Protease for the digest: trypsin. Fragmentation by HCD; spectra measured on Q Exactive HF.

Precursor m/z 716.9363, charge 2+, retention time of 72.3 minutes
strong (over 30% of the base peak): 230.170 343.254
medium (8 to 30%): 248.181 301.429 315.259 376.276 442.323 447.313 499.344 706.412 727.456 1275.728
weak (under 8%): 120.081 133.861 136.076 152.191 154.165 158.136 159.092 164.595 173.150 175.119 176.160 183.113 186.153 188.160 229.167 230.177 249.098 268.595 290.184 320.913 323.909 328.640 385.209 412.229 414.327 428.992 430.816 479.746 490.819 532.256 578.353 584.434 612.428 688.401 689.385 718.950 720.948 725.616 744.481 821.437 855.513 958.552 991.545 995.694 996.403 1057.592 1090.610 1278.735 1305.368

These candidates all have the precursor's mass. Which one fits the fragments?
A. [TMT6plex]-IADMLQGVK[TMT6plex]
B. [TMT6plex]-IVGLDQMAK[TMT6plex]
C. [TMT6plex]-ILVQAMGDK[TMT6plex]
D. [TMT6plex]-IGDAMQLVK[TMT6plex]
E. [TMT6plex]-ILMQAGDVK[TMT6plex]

Selected: B, [TMT6plex]-IVGLDQMAK[TMT6plex]. b and y ions matched in the spectrum: 4 for A, 14 for B, 4 for C, 4 for D and 4 for E.

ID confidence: secure, 99%
Peak identities:
* 230.170 = whole tag
* 315.259 = a1
* 343.254 = b1
* 376.276 = y1
* 385.209 = VGLD internal
* 414.327 = a2
* 442.323 = b2
* 447.313 = y2
* 499.344 = b3
* 578.353 = y3
* 584.434 = a4
* 612.428 = b4
* 688.401 = y4-H2O
* 689.385 = y4-NH3
* 706.412 = y4
* 727.456 = b5
* 821.437 = y5
* 855.513 = b6
* 991.545 = y7
* 1057.592 = b8
* 1090.610 = y8